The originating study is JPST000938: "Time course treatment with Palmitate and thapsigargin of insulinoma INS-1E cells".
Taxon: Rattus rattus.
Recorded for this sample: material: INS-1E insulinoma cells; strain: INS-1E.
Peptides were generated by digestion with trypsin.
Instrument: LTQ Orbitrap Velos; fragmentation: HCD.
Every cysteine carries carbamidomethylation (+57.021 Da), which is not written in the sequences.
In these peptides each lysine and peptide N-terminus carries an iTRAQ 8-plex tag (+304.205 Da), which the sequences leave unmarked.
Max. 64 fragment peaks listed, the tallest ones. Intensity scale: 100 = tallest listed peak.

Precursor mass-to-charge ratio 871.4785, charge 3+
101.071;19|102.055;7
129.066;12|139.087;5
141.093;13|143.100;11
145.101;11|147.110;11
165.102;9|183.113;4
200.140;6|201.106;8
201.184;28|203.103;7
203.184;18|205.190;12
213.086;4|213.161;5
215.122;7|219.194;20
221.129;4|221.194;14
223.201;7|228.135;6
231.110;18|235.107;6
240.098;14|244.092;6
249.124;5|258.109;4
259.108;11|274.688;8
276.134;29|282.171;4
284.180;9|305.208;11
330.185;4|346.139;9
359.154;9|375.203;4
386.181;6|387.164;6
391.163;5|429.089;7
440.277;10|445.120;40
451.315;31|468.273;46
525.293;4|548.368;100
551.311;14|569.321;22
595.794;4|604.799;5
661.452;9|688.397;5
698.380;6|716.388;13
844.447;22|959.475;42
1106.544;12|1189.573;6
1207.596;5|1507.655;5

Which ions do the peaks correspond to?
y(1) = 451.315 | y(2) = 548.368 | y(2)++ = 274.688 | y(3) = 661.452 | b(1) = 468.273 | b(2) = 569.321 | b(3) = 716.388 | b(4) = 844.447 | b(5) = 959.475 | b(6) = 1106.544 | b(7) = 1207.596 | b(2)-H2O = 551.311 | b(3)-H2O = 698.380 | b(7)-H2O = 1189.573 | a(1) = 440.277 | a(3) = 688.397 | internal QV-CO = 200.140 | internal VL = 213.161 | internal TF-CO = 221.129 | internal QV = 228.135 | internal TF-H2O = 231.110 | internal EQ-H2O = 240.098 | internal QD = 244.092 | internal TF = 249.124 | internal EQ = 258.109 | internal FQ = 276.134 | internal TEQ = 359.154 | internal FQV = 375.203 | internal FQD = 391.163 | imm. Q = 101.071 | imm. E = 102.055 | tag ion = 305.208

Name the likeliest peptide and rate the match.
{"YTFQDFTEQFQVLLPK": "99%"}

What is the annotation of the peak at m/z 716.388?
m/z 716.388 is identified as b(3), representing the first 3 residues (YTF), charge 1+.